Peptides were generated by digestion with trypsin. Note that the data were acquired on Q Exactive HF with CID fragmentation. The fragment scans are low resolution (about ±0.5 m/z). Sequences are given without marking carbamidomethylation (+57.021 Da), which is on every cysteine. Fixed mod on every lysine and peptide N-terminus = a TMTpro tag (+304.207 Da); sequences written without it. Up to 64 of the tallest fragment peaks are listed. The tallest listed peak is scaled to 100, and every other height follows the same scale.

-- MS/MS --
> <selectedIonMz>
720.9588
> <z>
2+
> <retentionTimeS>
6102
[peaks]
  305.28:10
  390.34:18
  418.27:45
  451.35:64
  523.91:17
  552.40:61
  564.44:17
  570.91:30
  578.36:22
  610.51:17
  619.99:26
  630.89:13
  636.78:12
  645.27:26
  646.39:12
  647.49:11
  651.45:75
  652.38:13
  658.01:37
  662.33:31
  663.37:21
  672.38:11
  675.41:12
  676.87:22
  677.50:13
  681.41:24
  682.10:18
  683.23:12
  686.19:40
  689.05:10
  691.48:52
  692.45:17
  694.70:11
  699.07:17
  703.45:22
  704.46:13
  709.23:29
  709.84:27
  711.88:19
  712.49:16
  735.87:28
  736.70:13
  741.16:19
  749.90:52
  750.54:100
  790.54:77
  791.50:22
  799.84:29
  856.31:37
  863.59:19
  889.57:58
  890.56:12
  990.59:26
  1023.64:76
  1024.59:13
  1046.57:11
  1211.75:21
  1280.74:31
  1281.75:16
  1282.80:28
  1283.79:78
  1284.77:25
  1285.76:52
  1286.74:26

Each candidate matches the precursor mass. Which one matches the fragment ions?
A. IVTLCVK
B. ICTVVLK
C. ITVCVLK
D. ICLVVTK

D

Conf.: 99%
Explained peaks:
ion	m/z
y4	750.54
b4	790.54
y6	1023.64
y3	651.45
y1	451.35
y2	552.40
b5	889.57
b3	691.48
b1	418.27
b6	990.59
b2	578.36
b4 13C	791.50
precursor-H2O++	711.88
y5	863.59
a1	390.34
b3 13C	692.45
y3 13C	652.38
y6 13C	1024.59
b5 13C	890.56